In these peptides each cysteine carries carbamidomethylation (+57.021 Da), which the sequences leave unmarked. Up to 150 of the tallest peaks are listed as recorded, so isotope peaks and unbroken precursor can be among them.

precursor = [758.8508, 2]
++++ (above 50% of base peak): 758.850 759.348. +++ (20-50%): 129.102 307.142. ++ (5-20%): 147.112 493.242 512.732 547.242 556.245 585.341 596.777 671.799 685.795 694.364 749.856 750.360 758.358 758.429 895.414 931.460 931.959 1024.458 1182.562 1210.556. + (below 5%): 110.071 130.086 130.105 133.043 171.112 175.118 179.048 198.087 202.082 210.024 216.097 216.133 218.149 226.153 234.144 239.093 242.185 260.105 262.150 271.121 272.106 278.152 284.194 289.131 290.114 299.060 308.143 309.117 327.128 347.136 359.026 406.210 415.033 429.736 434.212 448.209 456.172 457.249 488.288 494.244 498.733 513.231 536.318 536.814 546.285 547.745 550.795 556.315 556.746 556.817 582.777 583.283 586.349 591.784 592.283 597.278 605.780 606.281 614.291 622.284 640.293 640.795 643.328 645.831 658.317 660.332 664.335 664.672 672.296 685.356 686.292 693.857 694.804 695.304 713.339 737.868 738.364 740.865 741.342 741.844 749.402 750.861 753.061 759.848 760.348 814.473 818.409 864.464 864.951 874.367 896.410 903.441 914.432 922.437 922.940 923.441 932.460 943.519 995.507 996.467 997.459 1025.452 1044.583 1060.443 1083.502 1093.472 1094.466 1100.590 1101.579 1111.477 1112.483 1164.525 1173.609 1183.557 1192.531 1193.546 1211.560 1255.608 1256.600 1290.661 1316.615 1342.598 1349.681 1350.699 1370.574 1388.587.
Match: SNVRWDHESVCK
Match confidence: near certain
Mods: only the fixed ones | Elemental formula: C63H97N21O21S | Calculated mass: 1515.6889 Da | Taxon: Mus musculus | Precursor neutral mass: 1515.687 Da
Peaks accounted for:
ion	m/z
y1+ +K	147.112
y2+ +C	307.142
y3+ +V	406.210
y4+ +S	493.242
y5+ +E	622.284
y7+ +DH	874.367
y8+ +W	1060.443
y10++ +VR	658.317
b2+ +SN	202.082
b4+ +VR	457.249
b5+ +W	643.328
b7+ +DH	895.414
b7++	448.209
b8+ +E	1024.458
b8++	512.732
b9+ +S	1111.477
b9++	556.245
b10+ +V	1210.556
b10++	605.780
b11+ +C	1370.574
b11++	685.795
y1-H2O+	129.102
y1-NH3+	130.086
y2-H2O+	289.131
y2-NH3+	290.114
b9-H2O+	1093.472
b9-H2O++	547.242
b10-H2O++	596.777
a8+	996.467
a9+	1083.502
a10+	1182.562
a11+	1342.598
precursor++	758.850
internal-VC	260.105
internal-SVC	347.136
imm(H)	110.071
imm(C(cam))	133.043
y1-H2O+ iso1	130.105
y2+ iso1	308.143
y4+ iso1	494.244
b8++ iso1	513.231
b9-H2O++ iso1	547.745
b9++ iso1	556.746
b10-H2O++ iso1	597.278
b10++ iso1	606.281
b11++ iso1	686.292
precursor++ iso1	759.348
precursor++ iso2	759.848
precursor++ iso3	760.348
b7+ iso1	896.410
a8+ iso1	997.459
b8+ iso1	1025.452
b9-H2O+ iso1	1094.466
b9+ iso1	1112.483
a10+ iso1	1183.557
b10+ iso1	1211.560

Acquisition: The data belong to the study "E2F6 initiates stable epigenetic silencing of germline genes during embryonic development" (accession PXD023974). Sampled organism(s): Mus musculus. The study asks how the transcription factor E2F6, a PRC1.6 subunit, targets DNA methylation silencing to germline genes in early mouse embryonic development. For the proteomics part, anti-HA immunoprecipitations from nuclear extracts of mouse embryonic stem cells stably expressing 3xHA-E2F6 were compared with immunoprecipitations from untransfected control cells to identify E2F6 interaction partners. Run on Q Exactive Plus.